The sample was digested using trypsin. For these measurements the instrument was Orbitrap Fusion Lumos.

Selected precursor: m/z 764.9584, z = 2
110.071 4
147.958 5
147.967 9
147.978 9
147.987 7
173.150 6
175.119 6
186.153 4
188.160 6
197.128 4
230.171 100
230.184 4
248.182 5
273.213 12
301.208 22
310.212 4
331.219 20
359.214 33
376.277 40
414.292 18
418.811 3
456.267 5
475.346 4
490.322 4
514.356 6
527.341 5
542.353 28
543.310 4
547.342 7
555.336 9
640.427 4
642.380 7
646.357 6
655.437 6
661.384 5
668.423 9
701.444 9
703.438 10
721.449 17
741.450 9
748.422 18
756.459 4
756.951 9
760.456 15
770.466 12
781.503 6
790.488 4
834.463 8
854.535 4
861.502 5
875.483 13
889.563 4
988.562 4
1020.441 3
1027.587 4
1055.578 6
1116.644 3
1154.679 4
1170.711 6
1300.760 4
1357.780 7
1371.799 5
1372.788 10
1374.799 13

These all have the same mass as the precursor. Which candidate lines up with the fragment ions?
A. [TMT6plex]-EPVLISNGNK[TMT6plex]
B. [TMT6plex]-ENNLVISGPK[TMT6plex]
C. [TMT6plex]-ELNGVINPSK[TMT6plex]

Best fit: A

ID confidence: very strong, 99%
Fragment assignments: 230.171 intact tag | 310.212 internal PVL | 331.219 a1 | 359.214 b1 | 376.277 y1 | 456.267 b2 | 490.322 y2 | 527.341 a3 | 547.342 y3 | 555.336 b3 | 640.427 a4 | 661.384 y4 | 668.423 b4 | 748.422 y5 | 781.503 b5 | 861.502 y6 | 1170.711 y9